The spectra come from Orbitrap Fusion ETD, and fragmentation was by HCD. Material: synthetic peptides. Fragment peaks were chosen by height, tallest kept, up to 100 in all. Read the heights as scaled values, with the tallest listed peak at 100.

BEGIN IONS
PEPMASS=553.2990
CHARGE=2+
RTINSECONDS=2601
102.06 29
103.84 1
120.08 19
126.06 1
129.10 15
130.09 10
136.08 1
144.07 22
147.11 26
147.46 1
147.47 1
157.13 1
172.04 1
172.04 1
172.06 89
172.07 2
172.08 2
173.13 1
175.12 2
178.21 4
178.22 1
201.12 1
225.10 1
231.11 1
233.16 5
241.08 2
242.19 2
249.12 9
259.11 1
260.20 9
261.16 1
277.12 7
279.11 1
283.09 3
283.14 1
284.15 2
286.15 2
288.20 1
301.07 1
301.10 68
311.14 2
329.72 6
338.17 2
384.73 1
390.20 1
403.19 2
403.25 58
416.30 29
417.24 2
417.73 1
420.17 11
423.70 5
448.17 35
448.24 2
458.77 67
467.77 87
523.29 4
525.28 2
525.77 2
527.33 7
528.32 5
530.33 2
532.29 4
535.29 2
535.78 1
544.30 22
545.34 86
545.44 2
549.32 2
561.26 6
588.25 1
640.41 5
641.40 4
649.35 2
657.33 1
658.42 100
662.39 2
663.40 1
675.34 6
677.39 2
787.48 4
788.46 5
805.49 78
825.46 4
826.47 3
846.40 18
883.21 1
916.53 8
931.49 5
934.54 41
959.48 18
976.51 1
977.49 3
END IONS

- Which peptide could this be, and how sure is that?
  [Acetyl]-EEFIERIK 90%

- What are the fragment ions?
  147.11 -> y1 +K, 260.20 -> y2 +I, 416.30 -> y3 +R, 545.34 -> y4 +E, 658.42 -> y5 +I, 329.72 -> y5++, 805.49 -> y6 +F, 403.25 -> y6++, 934.54 -> y7 +E, 467.77 -> y7++, 172.06 -> b1 +[Acetyl]-E, 301.10 -> b2 +E, 448.17 -> b3 +F, 561.26 -> b4 +I, 846.40 -> b6 +ER, 423.70 -> b6++, 959.48 -> b7 +I, 129.10 -> y1-H2O, 130.09 -> y1-NH3, 242.19 -> y2-H2O, 527.33 -> y4-H2O, 528.32 -> y4-NH3, 640.41 -> y5-H2O, 641.40 -> y5-NH3, 787.48 -> y6-H2O, 916.53 -> y7-H2O, 458.77 -> y7-H2O++, 283.09 -> b2-H2O, 144.07 -> a1, 420.17 -> a3, 931.49 -> a7, 544.30 -> precursor-H2O++, 233.16 -> internal-FI-CO, 249.12 -> internal-EF-CO, 259.11 -> internal-EF-H2O, 261.16 -> internal-FI, 277.12 -> internal-EF, 286.15 -> internal-ER, 102.06 -> immonium E, 120.08 -> immonium F